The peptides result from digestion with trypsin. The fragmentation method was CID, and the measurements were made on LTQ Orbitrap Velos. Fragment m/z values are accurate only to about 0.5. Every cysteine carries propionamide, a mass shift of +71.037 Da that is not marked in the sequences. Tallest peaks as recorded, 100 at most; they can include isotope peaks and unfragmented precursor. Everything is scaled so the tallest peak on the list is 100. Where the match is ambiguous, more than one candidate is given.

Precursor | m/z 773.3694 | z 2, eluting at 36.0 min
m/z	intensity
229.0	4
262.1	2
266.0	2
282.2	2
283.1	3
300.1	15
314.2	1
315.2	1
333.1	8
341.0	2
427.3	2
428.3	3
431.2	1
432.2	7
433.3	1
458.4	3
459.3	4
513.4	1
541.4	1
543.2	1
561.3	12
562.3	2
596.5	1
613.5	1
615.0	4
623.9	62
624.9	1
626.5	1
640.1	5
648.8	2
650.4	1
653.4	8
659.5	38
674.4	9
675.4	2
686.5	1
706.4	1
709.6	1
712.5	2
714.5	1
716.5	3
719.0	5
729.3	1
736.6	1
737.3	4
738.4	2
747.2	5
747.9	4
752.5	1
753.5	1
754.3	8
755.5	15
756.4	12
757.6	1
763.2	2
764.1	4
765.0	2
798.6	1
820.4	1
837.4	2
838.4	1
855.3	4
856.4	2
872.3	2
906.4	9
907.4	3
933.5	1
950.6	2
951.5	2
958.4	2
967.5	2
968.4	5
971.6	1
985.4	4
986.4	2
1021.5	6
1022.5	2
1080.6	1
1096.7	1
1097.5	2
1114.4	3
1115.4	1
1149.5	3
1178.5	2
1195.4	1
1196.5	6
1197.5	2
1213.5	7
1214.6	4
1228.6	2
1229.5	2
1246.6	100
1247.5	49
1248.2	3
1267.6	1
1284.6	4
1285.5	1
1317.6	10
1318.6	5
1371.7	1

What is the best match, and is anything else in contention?
#1 NNAPQDMTIEVASR 99%

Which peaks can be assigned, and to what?
229.0 b2, 262.1 y2, 283.1 b3-NH3, 300.1 b3, 333.1 y3, 432.2 y4, 433.3 y4 M+1, 561.3 y5, 562.3 y5 M+1, 623.9 y11++, 640.1 b6, 659.5 y12++, 674.4 y6, 675.4 y6 M+1, 716.5 y13++, 754.3 b7-NH3, 855.3 b8-NH3, 856.4 b8-NH3 M+1, 906.4 y8, 907.4 y8 M+1, 967.5 b9-H2O, 968.4 b9-NH3, 985.4 b9, 986.4 b9 M+1, 1021.5 y9, 1022.5 y9 M+1, 1114.4 b10, 1115.4 b10 M+1, 1149.5 y10, 1196.5 b11-NH3, 1197.5 b11-NH3 M+1, 1213.5 b11, 1214.6 b11 M+1, 1246.6 y11, 1247.5 y11 M+1, 1284.6 b12, 1285.5 b12 M+1, 1317.6 y12, 1318.6 y12 M+1

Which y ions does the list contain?
y2, y3, y4, y5, y6, y8, y9, y10, y11, y12 and y13.

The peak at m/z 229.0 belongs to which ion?
m/z 229.0 is b2: the first 2 residues (NN), charge 1+.

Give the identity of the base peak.
m/z 1246.6 is identified as y11, representing the last 11 residues (PQDMTIEVASR), charge 1+.